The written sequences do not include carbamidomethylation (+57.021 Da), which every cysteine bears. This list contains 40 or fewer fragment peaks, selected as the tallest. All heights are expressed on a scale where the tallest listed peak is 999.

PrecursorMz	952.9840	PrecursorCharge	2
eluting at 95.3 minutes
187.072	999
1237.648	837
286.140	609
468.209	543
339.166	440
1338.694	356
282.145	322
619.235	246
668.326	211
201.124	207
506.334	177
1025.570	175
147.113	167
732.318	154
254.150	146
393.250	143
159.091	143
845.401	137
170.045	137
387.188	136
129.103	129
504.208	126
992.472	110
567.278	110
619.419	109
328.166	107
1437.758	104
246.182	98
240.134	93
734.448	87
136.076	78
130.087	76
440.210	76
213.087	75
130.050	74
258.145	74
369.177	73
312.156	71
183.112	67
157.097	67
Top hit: (pyro)-QAVGEVTPDYQDILFVK
Conf.: very strong
Precursor mass error: -1.7 ppm; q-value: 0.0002; Measured neutral mass: 1903.953 Da
Fragment ions:
| m/z | ion |
|---|---|
| 129.103 | y1-H2O+ |
| 130.087 | y1-NH3+ |
| 136.076 | imm Y |
| 147.113 | y1+ |
| 157.097 | int. VG |
| 183.112 | int. VT-H2O |
| 187.072 | int. GE |
| 201.124 | int. VT |
| 213.087 | int. PD |
| 246.182 | y2+ |
| 254.150 | a3+ |
| 282.145 | b3+ |
| 286.140 | int. VGE |
| 339.166 | b4+ |
| 387.188 | int. GEVT |
| 393.250 | y3+ |
| 468.209 | b5+ |
| 504.208 | int. PDYQ |
| 506.334 | y4+ |
| 567.278 | b6+ |
| 619.235 | int. PDYQD |
| 619.419 | y5+ |
| 668.326 | b7+ |
| 732.318 | int. PDYQDI |
| 734.448 | y6+ |
| 1025.570 | y8+ |
| 1237.648 | y10+ |
| 1338.694 | y11+ |
| 1437.758 | y12+ |

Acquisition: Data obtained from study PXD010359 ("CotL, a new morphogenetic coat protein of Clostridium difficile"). Source organism: Clostridioides difficile 630. Experimental condition: strain: 630; material: spores; extract: total spore proteins, urea 8 M. Proteolysis: trypsin. Mass spectrometer Q Exactive HF, fragmentation HCD.